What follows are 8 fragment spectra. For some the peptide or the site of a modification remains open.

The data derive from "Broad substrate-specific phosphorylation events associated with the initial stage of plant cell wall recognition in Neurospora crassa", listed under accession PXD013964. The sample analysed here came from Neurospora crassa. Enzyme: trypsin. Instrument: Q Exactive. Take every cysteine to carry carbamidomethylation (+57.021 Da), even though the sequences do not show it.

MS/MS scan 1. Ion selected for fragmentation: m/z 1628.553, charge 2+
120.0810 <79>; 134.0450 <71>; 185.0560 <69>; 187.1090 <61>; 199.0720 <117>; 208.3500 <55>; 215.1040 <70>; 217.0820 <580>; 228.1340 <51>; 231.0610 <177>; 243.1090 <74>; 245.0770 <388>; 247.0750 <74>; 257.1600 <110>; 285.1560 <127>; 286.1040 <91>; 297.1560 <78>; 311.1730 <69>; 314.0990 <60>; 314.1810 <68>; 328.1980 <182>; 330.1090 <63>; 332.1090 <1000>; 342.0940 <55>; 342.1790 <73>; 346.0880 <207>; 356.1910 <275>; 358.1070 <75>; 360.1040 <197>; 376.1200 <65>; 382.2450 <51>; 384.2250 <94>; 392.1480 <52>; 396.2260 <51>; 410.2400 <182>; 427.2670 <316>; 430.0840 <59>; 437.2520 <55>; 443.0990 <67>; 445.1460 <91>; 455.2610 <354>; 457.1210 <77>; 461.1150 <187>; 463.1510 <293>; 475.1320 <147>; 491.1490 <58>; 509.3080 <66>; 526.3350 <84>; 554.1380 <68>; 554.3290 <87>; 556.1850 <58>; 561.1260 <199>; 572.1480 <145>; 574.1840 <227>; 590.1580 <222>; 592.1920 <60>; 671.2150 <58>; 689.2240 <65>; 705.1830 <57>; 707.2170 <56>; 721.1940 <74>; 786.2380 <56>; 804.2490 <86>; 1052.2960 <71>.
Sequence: VAGGGLVDEDDDDENDFEDVDDDDEMDT[Phospho]D
Probability correct: 0.90
Matched peaks: 120.0810 is immonium F; 134.0450 is y(1); 217.0820 is y(2)-H3PO4; 228.1340 is b(3); 243.1090 is internal AGGG; 257.1600 is a(4); 285.1560 is b(4); 314.1810 is a(5); 332.1090 is y(3)-H3PO4; 342.0940 is internal DED-H2O; 342.1790 is b(5); 346.0880 is internal DDD; 358.1070 is internal DEM-H2O; 360.1040 is internal DED; 376.1200 is internal DEM; 392.1480 is internal DFE; 427.2670 is a(6); 430.0840 is y(3); 437.2520 is b(6)-H2O; 455.2610 is b(6); 461.1150 is internal DDDD; 463.1510 is y(4)-H3PO4; 475.1320 is internal DEDD; 526.3350 is a(7); 554.3290 is b(7); 561.1260 is y(4); 592.1920 is y(5)-H3PO4; 707.2170 is y(6)-H3PO4; 1052.2960 is y(9)-H3PO4

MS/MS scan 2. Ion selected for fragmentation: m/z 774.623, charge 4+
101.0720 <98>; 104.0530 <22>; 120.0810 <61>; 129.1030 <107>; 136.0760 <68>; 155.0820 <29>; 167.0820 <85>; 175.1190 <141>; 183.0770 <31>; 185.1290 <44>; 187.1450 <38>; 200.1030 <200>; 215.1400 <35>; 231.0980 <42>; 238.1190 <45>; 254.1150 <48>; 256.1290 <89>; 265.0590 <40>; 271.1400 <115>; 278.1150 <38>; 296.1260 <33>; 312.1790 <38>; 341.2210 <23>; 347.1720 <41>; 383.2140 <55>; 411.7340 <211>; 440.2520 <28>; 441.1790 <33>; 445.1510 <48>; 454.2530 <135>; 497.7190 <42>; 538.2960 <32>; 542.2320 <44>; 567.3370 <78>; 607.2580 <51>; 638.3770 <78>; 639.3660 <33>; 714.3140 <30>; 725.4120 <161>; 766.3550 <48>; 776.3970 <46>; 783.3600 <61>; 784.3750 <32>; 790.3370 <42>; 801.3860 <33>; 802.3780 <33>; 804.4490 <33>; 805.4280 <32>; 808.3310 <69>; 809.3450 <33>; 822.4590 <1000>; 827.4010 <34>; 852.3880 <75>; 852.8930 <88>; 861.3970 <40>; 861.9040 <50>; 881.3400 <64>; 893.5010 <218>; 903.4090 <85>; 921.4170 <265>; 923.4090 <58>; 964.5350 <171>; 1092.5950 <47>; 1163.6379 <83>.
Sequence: KTMMDGGSLPS[Phospho]PTYTATIAQAAPSAIAAHR
Probability correct: 0.55
Other possibilities: KTMMDGGSLPSPTYTAT[Phospho]IAQAAPSAIAAHR [0.15]; KTMMDGGSLPSPTYT[Phospho]ATIAQAAPSAIAAHR [0.15]; KTMMDGGSLPSPT[Phospho]YTATIAQAAPSAIAAHR [0.10]
Matched peaks (top candidate): 101.0720 is immonium Q; 104.0530 is immonium M; 136.0760 is immonium Y; 175.1190 is y(1); 185.1290 is internal IA; 187.1450 is internal TI-CO; 200.1030 is internal AQ; 215.1400 is internal TI; 238.1190 is internal APS-H2O; 256.1290 is internal APS; 265.0590 is internal PS[Phospho]; 271.1400 is internal AQA; 312.1790 is y(2); 383.2140 is y(3); 411.7340 is y(8)^2; 440.2520 is internal PSAIA; 454.2530 is y(4); 567.3370 is y(5); 607.2580 is b(5); 638.3770 is y(6); 725.4120 is y(7); 804.4490 is y(8)-H2O; 805.4280 is y(8)-NH3; 808.3310 is b(8); 822.4590 is y(8); 861.3970 is b(17)-H3PO4^2; 861.9040 is b(17)-H3PO4^2 isotope; 893.5010 is y(9); 903.4090 is b(9)-H2O; 921.4170 is b(9); 964.5350 is y(10); 1092.5950 is y(11); 1163.6379 is y(12)

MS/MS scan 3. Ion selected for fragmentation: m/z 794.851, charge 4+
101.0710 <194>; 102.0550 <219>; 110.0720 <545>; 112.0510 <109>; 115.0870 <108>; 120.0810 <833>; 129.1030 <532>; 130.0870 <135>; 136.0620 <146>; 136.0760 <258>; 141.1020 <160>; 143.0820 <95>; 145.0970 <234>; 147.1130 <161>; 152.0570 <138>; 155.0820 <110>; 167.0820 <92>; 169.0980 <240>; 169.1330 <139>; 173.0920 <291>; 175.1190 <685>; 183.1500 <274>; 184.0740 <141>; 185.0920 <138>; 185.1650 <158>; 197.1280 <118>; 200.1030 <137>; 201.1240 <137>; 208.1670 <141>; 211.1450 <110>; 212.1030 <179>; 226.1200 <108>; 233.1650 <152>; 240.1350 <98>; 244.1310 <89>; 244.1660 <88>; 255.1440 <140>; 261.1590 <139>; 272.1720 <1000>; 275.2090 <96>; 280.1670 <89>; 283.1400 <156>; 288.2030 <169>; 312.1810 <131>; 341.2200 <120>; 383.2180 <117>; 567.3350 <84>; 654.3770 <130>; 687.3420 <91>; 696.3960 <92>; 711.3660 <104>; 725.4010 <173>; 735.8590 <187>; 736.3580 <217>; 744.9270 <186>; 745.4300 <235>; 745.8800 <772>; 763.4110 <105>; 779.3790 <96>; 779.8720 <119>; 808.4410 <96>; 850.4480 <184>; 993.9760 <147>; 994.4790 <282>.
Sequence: TAAQFSVS[Phospho]PSTFQS[Phospho]PISSSSFM[Oxidation]ASALAHR
Probability correct: 0.20
Other possibilities: TAAQFS[Phospho]VSPSTFQS[Phospho]PISSSSFM[Oxidation]ASALAHR [0.10]; TAAQFS[Phospho]VS[Phospho]PSTFQSPISSSSFM[Oxidation]ASALAHR [0.05]; TAAQFSVSPS[Phospho]TFQS[Phospho]PISSSSFM[Oxidation]ASALAHR [0.05]
Matched peaks (top candidate): 101.0710 is immonium Q; 110.0720 is immonium H; 120.0810 is immonium F; 145.0970 is a(2); 155.0820 is b(2)-H2O; 173.0920 is b(2); 175.1190 is y(1); 226.1200 is b(3)-H2O; 244.1310 is b(3); 312.1810 is y(2); 383.2180 is y(3); 567.3350 is y(5); 654.3770 is y(6); 687.3420 is b(7)-H2O; 725.4010 is y(7); 808.4410 is y(8)-CH4SO

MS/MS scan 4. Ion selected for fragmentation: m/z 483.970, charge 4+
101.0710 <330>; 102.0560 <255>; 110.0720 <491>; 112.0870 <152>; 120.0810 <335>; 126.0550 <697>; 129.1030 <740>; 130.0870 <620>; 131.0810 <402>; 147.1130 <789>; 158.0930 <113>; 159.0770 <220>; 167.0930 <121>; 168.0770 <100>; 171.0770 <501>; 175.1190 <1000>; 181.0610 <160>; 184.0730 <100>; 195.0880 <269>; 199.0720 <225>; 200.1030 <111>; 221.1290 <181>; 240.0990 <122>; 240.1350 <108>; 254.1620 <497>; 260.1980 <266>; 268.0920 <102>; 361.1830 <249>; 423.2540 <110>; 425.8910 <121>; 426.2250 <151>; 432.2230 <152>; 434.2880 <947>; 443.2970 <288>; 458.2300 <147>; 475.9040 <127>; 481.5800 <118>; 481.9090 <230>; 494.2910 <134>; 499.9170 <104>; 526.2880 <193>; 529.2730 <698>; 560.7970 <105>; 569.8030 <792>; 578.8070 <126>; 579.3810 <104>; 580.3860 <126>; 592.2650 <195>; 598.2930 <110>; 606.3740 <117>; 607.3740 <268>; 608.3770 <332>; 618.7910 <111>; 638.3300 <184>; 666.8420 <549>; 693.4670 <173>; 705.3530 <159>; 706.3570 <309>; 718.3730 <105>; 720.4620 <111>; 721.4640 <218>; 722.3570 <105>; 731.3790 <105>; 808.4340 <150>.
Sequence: ESSAQGHSSRPIS[Phospho]PAADR
Probability correct: 0.95
Matched peaks: 101.0710 is immonium Q; 102.0560 is a(1); 110.0720 is immonium H; 112.0870 is immonium R-NH3; 158.0930 is y(1)-NH3; 175.1190 is y(1); 199.0720 is b(2)-H2O; 240.1350 is internal PAA; 361.1830 is y(3); 432.2230 is y(4); 526.2880 is y(10)-H3PO4^2; 529.2730 is y(5); 569.8030 is y(11)-H3PO4^2; 598.2930 is y(6)-H3PO4; 618.7910 is y(11)^2; 638.3300 is y(12)-H3PO4^2; 666.8420 is y(13)-H3PO4^2; 808.4340 is y(8)-H3PO4

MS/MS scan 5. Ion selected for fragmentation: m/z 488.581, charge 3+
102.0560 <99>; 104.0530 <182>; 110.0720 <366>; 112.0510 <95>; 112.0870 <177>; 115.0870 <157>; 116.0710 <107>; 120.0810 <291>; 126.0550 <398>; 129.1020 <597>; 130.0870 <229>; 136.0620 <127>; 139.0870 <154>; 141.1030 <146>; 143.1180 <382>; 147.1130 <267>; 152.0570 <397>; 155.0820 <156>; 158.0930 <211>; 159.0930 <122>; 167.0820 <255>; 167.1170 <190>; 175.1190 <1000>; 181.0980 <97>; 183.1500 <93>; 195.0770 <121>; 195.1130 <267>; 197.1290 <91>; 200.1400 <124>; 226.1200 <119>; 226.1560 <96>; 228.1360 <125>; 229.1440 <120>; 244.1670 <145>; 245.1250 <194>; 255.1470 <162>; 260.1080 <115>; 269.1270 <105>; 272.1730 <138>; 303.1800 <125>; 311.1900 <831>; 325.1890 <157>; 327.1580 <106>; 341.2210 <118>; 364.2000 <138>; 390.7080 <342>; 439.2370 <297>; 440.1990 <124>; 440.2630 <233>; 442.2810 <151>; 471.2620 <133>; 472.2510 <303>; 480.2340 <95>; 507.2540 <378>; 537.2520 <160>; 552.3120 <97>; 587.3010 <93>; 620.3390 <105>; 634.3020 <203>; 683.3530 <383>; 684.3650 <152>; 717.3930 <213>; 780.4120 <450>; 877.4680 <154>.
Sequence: KGTPVS[Phospho]PPLSSTGR
Probability correct: 0.70
Other possibilities: KGT[Phospho]PVSPPLSSTGR [0.20]
Matched peaks (top candidate): 112.0870 is immonium R-NH3; 158.0930 is y(1)-NH3; 175.1190 is y(1); 245.1250 is y(5)-H2O^2; 325.1890 is b(7)-H3PO4^2; 507.2540 is y(5); 552.3120 is b(6)-H3PO4; 620.3390 is y(6); 717.3930 is y(7)

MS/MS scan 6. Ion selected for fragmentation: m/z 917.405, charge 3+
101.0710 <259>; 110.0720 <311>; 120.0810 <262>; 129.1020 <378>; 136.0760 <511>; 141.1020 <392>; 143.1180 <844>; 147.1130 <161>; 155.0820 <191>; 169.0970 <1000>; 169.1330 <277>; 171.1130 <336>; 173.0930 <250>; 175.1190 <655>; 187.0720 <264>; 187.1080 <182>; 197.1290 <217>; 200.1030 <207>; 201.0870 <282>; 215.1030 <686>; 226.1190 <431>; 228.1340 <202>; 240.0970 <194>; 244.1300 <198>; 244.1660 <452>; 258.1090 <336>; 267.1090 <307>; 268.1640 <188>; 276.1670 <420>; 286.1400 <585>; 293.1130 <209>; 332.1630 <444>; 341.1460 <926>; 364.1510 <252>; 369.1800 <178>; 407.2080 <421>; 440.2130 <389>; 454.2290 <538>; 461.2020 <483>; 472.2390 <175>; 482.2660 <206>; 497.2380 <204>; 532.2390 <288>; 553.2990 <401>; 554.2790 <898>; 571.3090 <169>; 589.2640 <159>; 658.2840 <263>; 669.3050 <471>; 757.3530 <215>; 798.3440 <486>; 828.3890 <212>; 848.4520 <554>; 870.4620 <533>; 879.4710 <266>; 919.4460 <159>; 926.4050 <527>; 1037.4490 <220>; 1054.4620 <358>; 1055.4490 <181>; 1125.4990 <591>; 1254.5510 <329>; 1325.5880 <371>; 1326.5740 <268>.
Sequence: VDAATLPAYEAGS[Phospho]VAEAQQEDFMTR
Probability correct: 0.65
Other possibilities: VDAATLPAY[Phospho]EAGSVAEAQQEDFMTR [0.20]; VDAAT[Phospho]LPAYEAGSVAEAQQEDFMTR [0.10]
Matched peaks (top candidate): 101.0710 is immonium Q; 120.0810 is immonium F; 136.0760 is immonium Y; 175.1190 is y(1); 187.1080 is a(2); 215.1030 is b(2); 226.1190 is internal AAT-H2O; 244.1300 is internal AAT; 258.1090 is internal DAA; 276.1670 is y(2); 286.1400 is b(3); 332.1630 is internal PAY; 364.1510 is internal AYE; 407.2080 is y(3); 440.2130 is b(5)-H2O; 461.2020 is internal PAYE; 532.2390 is internal PAYEA; 553.2990 is b(6)-H2O; 554.2790 is y(4); 571.3090 is b(6); 589.2640 is internal PAYEAG; 669.3050 is y(5); 798.3440 is y(6); 926.4050 is y(7); 1037.4490 is y(8)-NH3; 1054.4620 is y(8); 1125.4990 is y(9); 1254.5510 is y(10); 1325.5880 is y(11); 1326.5740 is b(13)

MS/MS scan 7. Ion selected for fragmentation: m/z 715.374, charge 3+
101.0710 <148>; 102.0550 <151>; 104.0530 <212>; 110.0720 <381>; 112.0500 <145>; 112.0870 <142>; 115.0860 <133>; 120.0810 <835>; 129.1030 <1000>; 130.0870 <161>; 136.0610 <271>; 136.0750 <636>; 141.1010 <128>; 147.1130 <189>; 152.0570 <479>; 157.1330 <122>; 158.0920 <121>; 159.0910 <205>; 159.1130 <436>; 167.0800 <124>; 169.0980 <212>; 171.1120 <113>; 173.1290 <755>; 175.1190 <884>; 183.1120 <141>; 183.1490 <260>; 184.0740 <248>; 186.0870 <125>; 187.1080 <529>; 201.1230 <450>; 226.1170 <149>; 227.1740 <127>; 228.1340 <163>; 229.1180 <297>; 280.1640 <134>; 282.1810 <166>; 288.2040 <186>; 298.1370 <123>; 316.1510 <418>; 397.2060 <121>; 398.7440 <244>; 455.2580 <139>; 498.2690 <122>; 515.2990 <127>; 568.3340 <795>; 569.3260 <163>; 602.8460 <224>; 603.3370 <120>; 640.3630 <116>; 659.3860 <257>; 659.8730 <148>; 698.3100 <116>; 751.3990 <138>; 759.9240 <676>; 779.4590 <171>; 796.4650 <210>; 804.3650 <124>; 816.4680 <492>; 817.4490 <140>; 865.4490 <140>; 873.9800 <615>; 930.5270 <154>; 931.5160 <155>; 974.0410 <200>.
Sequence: VSIDLSNLS[Phospho]PIEPLAPSRR
Probability correct: 0.99
Matched peaks: 102.0550 is immonium E; 112.0870 is immonium R-NH3; 158.0920 is y(1)-NH3; 159.1130 is a(2); 169.0980 is b(2)-H2O; 173.1290 is internal SI-CO; 175.1190 is y(1); 183.1120 is internal SI-H2O; 187.1080 is b(2); 201.1230 is internal SI; 228.1340 is internal NL; 229.1180 is internal ID; 282.1810 is b(3)-H2O; 316.1510 is internal SID; 397.2060 is b(4)-H2O; 398.7440 is y(7)^2; 515.2990 is y(4); 568.3340 is y(10)^2; 602.8460 is y(11)-H3PO4^2; 659.3860 is y(12)-H3PO4^2; 759.9240 is y(14)-H3PO4^2; 779.4590 is y(7)-NH3; 816.4680 is y(15)-H3PO4^2; 865.4490 is y(15)^2; 873.9800 is y(16)-H3PO4^2; 930.5270 is y(17)-H3PO4^2; 974.0410 is y(18)-H3PO4^2

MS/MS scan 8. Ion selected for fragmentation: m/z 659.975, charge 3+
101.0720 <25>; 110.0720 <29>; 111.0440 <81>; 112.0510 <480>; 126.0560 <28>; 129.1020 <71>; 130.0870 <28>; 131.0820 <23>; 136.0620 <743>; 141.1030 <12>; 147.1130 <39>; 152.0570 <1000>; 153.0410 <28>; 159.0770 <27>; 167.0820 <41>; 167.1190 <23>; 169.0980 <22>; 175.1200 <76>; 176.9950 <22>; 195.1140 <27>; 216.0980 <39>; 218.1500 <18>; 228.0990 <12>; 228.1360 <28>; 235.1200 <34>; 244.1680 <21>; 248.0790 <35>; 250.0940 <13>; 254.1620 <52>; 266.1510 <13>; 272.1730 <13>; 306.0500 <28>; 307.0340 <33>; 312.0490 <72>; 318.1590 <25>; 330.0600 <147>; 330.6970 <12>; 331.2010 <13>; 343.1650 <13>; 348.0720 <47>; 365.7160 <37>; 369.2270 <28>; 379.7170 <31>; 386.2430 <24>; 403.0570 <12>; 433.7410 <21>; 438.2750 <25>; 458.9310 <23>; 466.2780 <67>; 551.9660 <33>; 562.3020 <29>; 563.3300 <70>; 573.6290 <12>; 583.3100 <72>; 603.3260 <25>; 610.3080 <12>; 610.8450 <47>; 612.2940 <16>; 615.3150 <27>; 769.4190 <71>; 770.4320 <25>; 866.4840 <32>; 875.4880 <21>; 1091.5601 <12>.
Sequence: SAS[Phospho]PVKTPS[Phospho]PPPAQSPAAK
Probability correct: 0.50
Other possibilities: SASPVKT[Phospho]PS[Phospho]PPPAQSPAAK [0.30]; SAS[Phospho]PVKT[Phospho]PSPPPAQSPAAK [0.10]
Matched peaks (top candidate): 101.0720 is immonium Q; 129.1020 is y(1)-H2O; 130.0870 is y(1)-NH3; 131.0820 is a(2); 147.1130 is y(1); 159.0770 is b(2); 218.1500 is y(2); 228.0990 is b(3)-H3PO4; 228.1360 is y(5)-H2O^2; 386.2430 is y(4); 433.7410 is y(9)^2; 769.4190 is y(8); 866.4840 is y(9)